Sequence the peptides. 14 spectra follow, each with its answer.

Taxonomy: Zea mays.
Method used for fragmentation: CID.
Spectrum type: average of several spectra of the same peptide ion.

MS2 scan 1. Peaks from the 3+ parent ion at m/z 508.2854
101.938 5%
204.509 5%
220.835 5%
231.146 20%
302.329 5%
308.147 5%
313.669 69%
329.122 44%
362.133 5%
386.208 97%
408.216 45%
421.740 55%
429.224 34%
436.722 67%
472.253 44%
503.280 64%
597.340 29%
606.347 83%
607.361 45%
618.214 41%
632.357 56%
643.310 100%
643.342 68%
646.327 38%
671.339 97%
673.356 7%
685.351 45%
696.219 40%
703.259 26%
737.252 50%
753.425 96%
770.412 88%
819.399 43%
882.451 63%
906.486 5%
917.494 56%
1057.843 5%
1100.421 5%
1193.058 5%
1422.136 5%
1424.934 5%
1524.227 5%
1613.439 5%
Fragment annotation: {"y4": 408.216, "y6": 606.347, "y7": 753.425, "b3": 429.224, "b5": 671.339, "b6": 770.412, "b7": 917.494, "a5": 643.342}
Possible sequences:
#1 KHYLEVFVVGGFK [fairly high, 90%]

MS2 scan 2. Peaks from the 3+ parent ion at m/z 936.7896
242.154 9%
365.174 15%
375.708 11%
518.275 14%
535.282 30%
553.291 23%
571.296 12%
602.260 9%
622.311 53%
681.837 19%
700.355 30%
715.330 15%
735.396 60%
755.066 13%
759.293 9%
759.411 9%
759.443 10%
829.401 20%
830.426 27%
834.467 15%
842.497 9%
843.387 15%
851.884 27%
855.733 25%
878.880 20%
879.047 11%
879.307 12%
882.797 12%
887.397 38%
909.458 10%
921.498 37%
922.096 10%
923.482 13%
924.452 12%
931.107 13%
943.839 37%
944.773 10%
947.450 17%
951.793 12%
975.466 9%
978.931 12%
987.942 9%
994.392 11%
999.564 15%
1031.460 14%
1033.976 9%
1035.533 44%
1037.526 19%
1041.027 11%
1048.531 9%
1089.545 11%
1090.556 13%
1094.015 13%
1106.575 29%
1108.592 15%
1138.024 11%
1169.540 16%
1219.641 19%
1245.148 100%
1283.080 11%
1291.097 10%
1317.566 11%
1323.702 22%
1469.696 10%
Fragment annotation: {"y3": 365.174, "y5": 535.282, "y6": 622.311, "y7": 735.396, "y8": 834.467, "y9": 921.498, "y10": 1035.533, "y10(2+)": 518.275, "y11": 1106.575, "y12": 1219.641, "y24(2+)": 1291.097, "b5": 553.291, "b6": 700.355, "b7": 829.401, "y11-17": 1089.545, "y13-17(2+)": 681.837, "y18-18(2+)": 924.452, "prec-17(3+)": 931.107, "y11-17 M+1": 1090.556}
Possible sequences:
#1 INPIDFENSDGNLC(+57.02)LANSVLSGISMK [high, 99%]

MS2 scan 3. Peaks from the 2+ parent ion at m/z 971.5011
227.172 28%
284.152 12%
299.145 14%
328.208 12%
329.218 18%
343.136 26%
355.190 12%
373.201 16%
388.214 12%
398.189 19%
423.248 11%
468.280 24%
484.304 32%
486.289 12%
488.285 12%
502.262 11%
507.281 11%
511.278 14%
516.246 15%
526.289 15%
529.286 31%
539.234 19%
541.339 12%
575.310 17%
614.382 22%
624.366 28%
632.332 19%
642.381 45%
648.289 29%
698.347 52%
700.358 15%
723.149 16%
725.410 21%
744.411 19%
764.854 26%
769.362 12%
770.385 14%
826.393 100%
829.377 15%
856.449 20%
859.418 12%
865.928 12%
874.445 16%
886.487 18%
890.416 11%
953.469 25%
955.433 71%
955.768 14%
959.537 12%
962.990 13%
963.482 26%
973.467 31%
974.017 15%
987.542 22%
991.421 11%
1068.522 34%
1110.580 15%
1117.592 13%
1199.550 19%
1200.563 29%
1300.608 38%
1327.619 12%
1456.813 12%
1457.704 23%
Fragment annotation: {"y7": 698.347, "y8": 769.362, "y9": 826.393, "y10": 955.433, "y11": 1068.522, "y12": 1199.550, "y13": 1300.608, "y14(2+)": 700.358, "b2": 227.172, "b3": 328.208, "b5": 486.289, "b7": 642.381, "b9": 874.445, "b10": 987.542, "b5-18": 468.280, "b7-18": 624.366, "b8-18": 725.410, "b9-18": 856.449, "a7": 614.382, "a10": 959.537, "prec-17(2+)": 962.990, "int LTSA": 373.201, "prec-17(2+) M+1": 963.482}
Possible sequences:
#1 ILTSAGVTMIEGAGSLVDAH [high, 99%]

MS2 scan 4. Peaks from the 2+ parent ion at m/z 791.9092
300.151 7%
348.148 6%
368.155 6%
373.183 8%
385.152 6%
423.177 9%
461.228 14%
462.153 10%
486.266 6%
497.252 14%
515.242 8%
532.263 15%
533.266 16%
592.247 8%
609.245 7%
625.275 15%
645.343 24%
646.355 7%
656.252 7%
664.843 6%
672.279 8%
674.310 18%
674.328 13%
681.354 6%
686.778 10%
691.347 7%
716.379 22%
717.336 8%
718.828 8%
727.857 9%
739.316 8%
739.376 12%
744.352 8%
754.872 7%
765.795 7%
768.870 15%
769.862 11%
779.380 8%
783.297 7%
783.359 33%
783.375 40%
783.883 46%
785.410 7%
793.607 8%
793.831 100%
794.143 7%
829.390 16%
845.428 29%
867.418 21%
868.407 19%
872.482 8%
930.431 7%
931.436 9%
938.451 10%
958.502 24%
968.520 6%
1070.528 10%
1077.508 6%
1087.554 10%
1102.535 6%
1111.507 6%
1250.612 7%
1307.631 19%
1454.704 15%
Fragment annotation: {"y4": 461.228, "y5": 532.263, "y6": 645.343, "y7": 716.379, "y8": 845.428, "y9": 958.502, "y10": 1087.554, "y11": 1250.612, "y13": 1454.704, "y13(2+)": 727.857, "b5": 625.275, "b7": 867.418, "b8": 938.451, "b12": 1307.631, "b13(2+)": 718.828, "y5-17": 515.242, "y10-17": 1070.528, "prec-17(2+)": 783.375, "int FGY": 368.155, "y6 M+1": 646.355, "prec-17(2+) M+1": 783.883, "b7 M+1": 868.407}
Possible sequences:
#1 KFGYELEALAGQEK [high, 99%]

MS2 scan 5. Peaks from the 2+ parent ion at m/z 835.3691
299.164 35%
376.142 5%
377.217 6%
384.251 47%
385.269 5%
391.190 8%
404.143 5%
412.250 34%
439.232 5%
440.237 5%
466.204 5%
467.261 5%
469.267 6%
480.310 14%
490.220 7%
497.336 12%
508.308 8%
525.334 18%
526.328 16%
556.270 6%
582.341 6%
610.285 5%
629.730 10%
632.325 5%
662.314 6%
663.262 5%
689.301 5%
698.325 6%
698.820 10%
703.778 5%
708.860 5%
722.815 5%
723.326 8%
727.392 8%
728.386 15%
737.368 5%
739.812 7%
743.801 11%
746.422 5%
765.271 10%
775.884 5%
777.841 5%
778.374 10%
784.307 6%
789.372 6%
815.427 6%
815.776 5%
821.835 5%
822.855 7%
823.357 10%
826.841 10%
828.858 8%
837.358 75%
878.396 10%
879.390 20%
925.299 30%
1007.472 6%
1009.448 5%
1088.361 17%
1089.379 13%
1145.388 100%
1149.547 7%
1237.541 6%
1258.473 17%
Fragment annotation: {"y4": 490.220, "y6": 765.271, "y7": 925.299, "y8": 1088.361, "y9": 1145.388, "y10": 1258.473, "y10(2+)": 629.730, "b3": 299.164, "b4": 412.250, "b5": 525.334, "b6": 582.341, "b11": 1237.541, "b5-17": 508.308, "b7-18": 727.392, "b7-17": 728.386, "a4": 384.251, "a5": 497.336, "prec-17(2+)": 826.841, "y8 M+1": 1089.379}
Possible sequences:
#1 LANLIGYC(+57.02)C(+57.02)DGEER [high, 99%]

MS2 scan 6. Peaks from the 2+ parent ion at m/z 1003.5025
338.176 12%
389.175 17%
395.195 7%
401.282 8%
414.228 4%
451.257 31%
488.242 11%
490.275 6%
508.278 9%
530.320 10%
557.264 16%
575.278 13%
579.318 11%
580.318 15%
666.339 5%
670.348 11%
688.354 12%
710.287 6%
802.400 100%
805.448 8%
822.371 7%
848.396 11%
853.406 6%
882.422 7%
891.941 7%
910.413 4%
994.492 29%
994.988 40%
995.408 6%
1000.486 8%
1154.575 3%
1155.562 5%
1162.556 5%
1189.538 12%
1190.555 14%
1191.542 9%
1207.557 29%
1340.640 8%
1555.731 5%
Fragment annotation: {"y3": 401.282, "y4": 530.320, "y6": 805.448, "y9": 1154.575, "y11": 1340.640, "y14": 1555.731, "b3": 338.176, "b4": 451.257, "b5": 508.278, "b6": 579.318, "b7": 666.339, "y16-18(2+)": 882.422, "b5-18": 490.275, "prec-18(2+)": 994.492, "prec-17(2+)": 994.988}
Possible sequences:
#1 HSIIGASGEFSDFQEILR [high, 99%]

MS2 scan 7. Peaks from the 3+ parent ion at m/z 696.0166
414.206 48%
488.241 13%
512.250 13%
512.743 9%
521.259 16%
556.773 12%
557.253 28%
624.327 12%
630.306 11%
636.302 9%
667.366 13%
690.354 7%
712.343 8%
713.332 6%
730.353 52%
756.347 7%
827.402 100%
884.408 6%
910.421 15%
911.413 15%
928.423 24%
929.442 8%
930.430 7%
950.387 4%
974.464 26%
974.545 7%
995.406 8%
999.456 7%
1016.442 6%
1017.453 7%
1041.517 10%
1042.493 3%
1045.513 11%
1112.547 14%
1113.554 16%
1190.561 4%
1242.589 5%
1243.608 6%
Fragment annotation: {"y7": 730.353, "y8(2+)": 414.206, "y9": 974.464, "y10": 1045.513, "y12(2+)": 630.306, "y19(2+)": 929.442, "b8": 756.347, "b9": 827.402, "b10": 928.423, "b11": 1041.517, "b12": 1112.547, "y7-18": 712.343, "y7-17": 713.332, "b10-18": 910.421, "b10-17": 911.413, "b13-17": 1242.589, "prec-17(3+)": 690.354, "b12 M+1": 1113.554, "b13-17 M+1": 1243.608}
Possible sequences:
#1 LDGNGEGLATLAFPPGAWSGR [fairly high, 90%]

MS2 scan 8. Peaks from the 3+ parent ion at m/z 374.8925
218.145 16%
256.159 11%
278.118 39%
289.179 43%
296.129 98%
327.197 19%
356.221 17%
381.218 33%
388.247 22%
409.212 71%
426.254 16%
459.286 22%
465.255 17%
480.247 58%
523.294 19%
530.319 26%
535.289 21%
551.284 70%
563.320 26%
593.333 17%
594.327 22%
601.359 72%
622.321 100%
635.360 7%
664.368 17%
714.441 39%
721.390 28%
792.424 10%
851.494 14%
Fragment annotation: {"y2": 218.145, "y3": 289.179, "y4": 388.247, "y5": 459.286, "y6": 530.319, "y7": 601.359, "y8": 714.441, "y9": 851.494, "y9(2+)": 426.254, "b4": 409.212, "b6": 593.333, "b7": 664.368, "a4": 381.218, "int IAA": 256.159, "int SAH-18": 278.118, "int SAH": 296.129, "int IAAA": 327.197}
Possible sequences:
#1 ISAHIAAAVAAK [high, 99%]

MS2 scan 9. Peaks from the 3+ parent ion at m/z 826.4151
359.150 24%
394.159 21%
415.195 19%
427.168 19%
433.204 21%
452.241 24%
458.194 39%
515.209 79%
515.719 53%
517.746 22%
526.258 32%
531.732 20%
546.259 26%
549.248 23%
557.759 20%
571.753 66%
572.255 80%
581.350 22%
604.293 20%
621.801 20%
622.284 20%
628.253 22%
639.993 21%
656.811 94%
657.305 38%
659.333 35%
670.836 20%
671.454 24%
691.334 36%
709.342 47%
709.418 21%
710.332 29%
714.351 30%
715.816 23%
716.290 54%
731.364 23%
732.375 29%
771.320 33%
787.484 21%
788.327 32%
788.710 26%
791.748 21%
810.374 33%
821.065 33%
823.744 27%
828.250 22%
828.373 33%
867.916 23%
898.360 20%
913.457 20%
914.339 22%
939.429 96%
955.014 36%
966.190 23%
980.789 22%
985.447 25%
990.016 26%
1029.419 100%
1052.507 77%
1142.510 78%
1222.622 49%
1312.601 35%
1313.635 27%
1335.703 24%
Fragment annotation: {"y4": 433.204, "y6": 709.342, "y7": 810.374, "y8": 939.429, "y9": 1052.507, "y11": 1222.622, "y12": 1335.703, "b6": 716.290, "b7(2+)": 394.159, "b8(2+)": 458.194, "b9": 1029.419, "b9(2+)": 515.209, "b10": 1142.510, "b10(2+)": 571.753, "b12": 1312.601, "b12(2+)": 656.811, "y9-18(2+)": 517.746, "y12-18(2+)": 659.333, "b8-17": 898.360, "b9(2+) M+1": 515.719, "b10(2+) M+1": 572.255, "b12(2+) M+1": 657.305}
Possible sequences:
#1 HSQYEAAQNLLGILETYLNN(+0.98)GK [fairly high, 85%]
#2 HSQYEAAQNLLGILETYLN(+0.98)NGK [very low, 15%]
The site of the modification is ambiguous.

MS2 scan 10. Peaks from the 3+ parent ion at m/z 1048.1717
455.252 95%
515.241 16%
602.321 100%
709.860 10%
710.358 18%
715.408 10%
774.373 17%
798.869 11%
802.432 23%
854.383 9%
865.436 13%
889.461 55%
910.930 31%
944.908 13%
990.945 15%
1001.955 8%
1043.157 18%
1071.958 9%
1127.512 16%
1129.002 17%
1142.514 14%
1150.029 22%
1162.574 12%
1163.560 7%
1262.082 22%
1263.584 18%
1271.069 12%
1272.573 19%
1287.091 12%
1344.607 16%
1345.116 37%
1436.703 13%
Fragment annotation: {"y4": 455.252, "y5": 602.321, "y6": 715.408, "y7": 802.432, "y8": 889.461, "y10": 1162.574, "y19(2+)": 1150.029, "b11(2+)": 515.241, "b14(2+)": 709.860, "b15(2+)": 774.373, "b16(2+)": 854.383, "b17(2+)": 910.930, "b18(2+)": 990.945, "b20(2+)": 1127.512, "b23(2+)": 1271.069, "b24(2+)": 1344.607, "b23-18(2+)": 1262.082, "y10 M+1": 1163.560, "b24(2+) M+1": 1345.116}
Possible sequences:
#1 KGDTASNIGNAILYEC(+57.02)IC(+57.02)C(+57.02)ISSIFPNPK [fairly high, 90%]

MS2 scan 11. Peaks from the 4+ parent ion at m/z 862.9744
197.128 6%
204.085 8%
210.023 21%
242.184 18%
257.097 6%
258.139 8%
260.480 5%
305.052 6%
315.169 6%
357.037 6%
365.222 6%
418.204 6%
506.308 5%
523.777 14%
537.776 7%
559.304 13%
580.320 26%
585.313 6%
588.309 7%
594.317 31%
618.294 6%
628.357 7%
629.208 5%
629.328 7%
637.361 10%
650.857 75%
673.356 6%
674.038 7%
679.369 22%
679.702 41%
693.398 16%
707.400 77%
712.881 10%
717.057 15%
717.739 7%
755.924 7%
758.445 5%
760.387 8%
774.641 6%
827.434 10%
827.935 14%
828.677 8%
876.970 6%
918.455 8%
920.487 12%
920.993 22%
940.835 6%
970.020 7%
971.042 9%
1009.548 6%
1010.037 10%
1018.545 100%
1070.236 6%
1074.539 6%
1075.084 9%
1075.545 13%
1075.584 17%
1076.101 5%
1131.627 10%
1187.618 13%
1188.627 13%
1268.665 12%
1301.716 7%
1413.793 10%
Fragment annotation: {"y4": 418.204, "y6": 588.309, "y13": 1268.665, "y14(2+)": 712.881, "y16(2+)": 827.434, "y17(2+)": 876.970, "y18(2+)": 920.487, "y19(2+)": 970.020, "y20(2+)": 1018.545, "y20(3+)": 679.369, "y21(2+)": 1075.084, "y21(3+)": 717.057, "y22(2+)": 1131.627, "b2": 242.184, "b5": 559.304, "b7": 758.445, "b11": 1074.539, "b11(2+)": 537.776, "b12": 1187.618, "b12(2+)": 594.317, "b13(2+)": 650.857, "b14": 1413.793, "b14(2+)": 707.400, "b15(2+)": 755.924, "y20-18(2+)": 1009.548, "y20-17(2+)": 1010.037, "b12-18(2+)": 585.313, "int PV": 197.128, "int SVQ": 315.169, "y20(3+) M+1": 679.702, "y16(2+) M+1": 827.935, "y18(2+) M+1": 920.993, "y21(2+) M+1": 1075.584, "y21(2+) M+2": 1076.101, "b12 M+1": 1188.627}
Possible sequences:
#1 IKTSEAKSDGGILLPVSVQTRPQGGEIVAVGEGR [fairly high, 90%]

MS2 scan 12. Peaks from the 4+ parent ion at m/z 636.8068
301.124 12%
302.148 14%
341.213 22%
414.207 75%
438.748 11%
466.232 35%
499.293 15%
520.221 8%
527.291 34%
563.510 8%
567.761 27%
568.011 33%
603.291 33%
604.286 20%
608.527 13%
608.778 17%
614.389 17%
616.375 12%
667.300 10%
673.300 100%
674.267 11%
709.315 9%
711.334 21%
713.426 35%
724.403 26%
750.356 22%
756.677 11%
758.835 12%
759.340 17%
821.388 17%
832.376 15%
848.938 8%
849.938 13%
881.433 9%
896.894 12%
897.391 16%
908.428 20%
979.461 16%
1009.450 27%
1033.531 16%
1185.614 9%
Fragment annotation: {"y4": 466.232, "y5": 603.291, "y5(2+)": 302.148, "y6": 750.356, "y7": 821.388, "y8": 908.428, "y9": 979.461, "y11(2+)": 604.286, "y14(2+)": 758.835, "y15(2+)": 832.376, "y16(2+)": 896.894, "y18(2+)": 1009.450, "y18(3+)": 673.300, "y20(3+)": 756.677, "y20(4+)": 567.761, "y21(4+)": 608.527, "b3": 414.207, "b4": 527.291, "b7": 881.433, "a4": 499.293, "int YH": 301.124, "int PQEFGD": 674.267, "y20(4+) M+1": 568.011, "y21(4+) M+1": 608.778, "y14(2+) M+1": 759.340, "y16(2+) M+1": 897.391}
Possible sequences:
#1 IYHIPQEFGDHDLASAFHSFGR [high, 99%]

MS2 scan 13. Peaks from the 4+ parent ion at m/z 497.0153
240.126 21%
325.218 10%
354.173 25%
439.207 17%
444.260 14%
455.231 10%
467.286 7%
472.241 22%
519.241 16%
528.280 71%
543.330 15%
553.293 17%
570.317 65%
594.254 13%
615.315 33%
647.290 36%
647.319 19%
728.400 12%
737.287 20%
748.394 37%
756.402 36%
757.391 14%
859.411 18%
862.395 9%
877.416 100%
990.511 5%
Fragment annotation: {"y4": 528.280, "y7": 877.416, "y7(2+)": 439.207, "y8": 990.511, "y11(2+)": 615.315, "b5": 570.317, "b6": 756.402, "y7-18": 859.411, "b2-17": 240.126, "b3-18": 354.173, "b5-17": 553.293, "a6": 728.400, "int HPFH": 519.241, "int PDHPF": 594.254}
Possible sequences:
#1 KQDVVWPAALPDHPFHK [fairly high, 90%]

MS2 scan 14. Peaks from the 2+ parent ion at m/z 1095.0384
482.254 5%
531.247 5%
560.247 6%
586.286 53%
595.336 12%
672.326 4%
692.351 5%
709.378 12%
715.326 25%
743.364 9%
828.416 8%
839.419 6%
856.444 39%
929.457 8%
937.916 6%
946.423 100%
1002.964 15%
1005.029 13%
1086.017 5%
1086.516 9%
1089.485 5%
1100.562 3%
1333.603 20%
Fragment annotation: {"y5": 586.286, "y6": 715.326, "y7": 828.416, "y8": 929.457, "y9": 1089.485, "y11": 1333.603, "y16(2+)": 946.423, "y17(2+)": 1002.964, "b6": 595.336, "b7": 709.378, "b8": 856.444, "b10": 1100.562, "y16-17(2+)": 937.916, "b7-17": 692.351, "b8-17": 839.419, "prec-18(2+)": 1086.017, "prec-17(2+)": 1086.516}
Possible sequences:
#1 LAIPAENFPFC(+57.02)TIEPNEAR [high, 99%]